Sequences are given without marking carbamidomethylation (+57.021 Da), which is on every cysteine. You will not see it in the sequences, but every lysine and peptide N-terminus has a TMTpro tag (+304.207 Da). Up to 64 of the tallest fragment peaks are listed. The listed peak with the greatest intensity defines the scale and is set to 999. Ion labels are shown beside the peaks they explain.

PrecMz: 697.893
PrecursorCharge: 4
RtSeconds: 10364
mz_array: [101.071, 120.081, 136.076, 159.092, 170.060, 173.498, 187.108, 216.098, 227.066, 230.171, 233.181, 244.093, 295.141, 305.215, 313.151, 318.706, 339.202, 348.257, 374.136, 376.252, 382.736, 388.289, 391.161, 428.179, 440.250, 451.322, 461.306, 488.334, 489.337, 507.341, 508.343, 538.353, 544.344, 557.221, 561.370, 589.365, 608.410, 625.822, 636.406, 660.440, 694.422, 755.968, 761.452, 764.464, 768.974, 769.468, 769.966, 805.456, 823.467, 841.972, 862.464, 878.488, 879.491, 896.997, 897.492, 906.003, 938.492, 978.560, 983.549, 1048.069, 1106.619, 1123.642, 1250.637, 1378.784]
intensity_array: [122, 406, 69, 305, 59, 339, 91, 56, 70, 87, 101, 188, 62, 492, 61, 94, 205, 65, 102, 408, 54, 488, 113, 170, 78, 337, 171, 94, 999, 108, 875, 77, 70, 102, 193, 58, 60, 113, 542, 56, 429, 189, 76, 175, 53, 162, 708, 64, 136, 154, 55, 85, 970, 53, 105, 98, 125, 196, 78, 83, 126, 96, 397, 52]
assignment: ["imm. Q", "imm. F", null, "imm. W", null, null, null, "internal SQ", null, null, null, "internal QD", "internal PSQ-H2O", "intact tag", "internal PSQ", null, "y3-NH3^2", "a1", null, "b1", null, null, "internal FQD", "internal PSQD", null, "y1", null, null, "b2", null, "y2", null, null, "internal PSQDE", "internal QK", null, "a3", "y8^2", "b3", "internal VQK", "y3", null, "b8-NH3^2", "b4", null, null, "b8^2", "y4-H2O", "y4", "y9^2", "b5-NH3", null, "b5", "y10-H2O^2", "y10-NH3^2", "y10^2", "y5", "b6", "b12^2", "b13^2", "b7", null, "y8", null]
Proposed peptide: ALFQDVQKPSQDEWGK
Estimated confidence: 99%
Other possibilities: none
Monoisotopic mass: 2787.5377 Da
Intensity explained: 78%
Cleavages seen: 13 of 15
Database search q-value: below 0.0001
Precursor neutral mass: 2787.543 Da

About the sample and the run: The sample under study is from Mus musculus. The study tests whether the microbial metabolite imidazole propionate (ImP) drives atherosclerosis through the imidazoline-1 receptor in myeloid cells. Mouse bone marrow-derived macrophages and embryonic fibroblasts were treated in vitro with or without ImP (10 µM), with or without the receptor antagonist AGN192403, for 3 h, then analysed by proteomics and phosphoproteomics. The proteins underwent trypsin digestion. Instrument used: Orbitrap Fusion. Fragmentation used: HCD.